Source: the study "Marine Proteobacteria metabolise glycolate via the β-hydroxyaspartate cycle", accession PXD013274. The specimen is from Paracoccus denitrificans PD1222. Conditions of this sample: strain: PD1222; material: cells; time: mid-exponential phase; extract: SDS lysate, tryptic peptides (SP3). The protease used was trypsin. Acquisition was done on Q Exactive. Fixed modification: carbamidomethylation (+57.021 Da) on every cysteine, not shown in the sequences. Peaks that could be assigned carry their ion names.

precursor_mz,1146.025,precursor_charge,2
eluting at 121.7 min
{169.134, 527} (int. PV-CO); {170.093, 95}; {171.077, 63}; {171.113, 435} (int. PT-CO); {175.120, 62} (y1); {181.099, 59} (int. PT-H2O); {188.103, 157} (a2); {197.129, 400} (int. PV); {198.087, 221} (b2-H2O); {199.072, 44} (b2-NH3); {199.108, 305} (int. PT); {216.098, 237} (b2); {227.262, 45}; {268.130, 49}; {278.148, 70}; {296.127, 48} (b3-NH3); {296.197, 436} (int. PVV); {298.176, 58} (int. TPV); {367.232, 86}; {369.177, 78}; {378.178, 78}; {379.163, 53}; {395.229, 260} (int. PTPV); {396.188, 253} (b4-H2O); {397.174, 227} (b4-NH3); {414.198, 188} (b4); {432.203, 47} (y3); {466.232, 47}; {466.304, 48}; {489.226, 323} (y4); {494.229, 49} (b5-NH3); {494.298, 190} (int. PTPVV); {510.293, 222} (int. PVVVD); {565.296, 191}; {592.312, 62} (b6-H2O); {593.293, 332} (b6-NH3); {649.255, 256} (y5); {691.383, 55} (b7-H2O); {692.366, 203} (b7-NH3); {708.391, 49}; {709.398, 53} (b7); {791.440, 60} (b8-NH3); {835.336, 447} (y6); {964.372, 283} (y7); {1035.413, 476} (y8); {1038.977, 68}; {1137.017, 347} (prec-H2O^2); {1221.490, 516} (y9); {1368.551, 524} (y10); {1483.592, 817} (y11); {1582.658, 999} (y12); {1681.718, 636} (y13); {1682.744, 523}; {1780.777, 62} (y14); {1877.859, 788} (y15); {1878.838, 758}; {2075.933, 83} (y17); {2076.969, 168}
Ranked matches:
  QSPTPVVVDFWAEWCGPCR (0.99)
Mods: only the fixed ones; Chemical formula: C103H147N27O29S2; Calculated monoisotopic mass: 2290.0299 Da; Explained intensity: 83%; Cleavages seen: 15 of 18; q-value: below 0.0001; Species: Paracoccus denitrificans; Residues whose order the peaks leave open: Q1-S2, P3-T4, P17-C18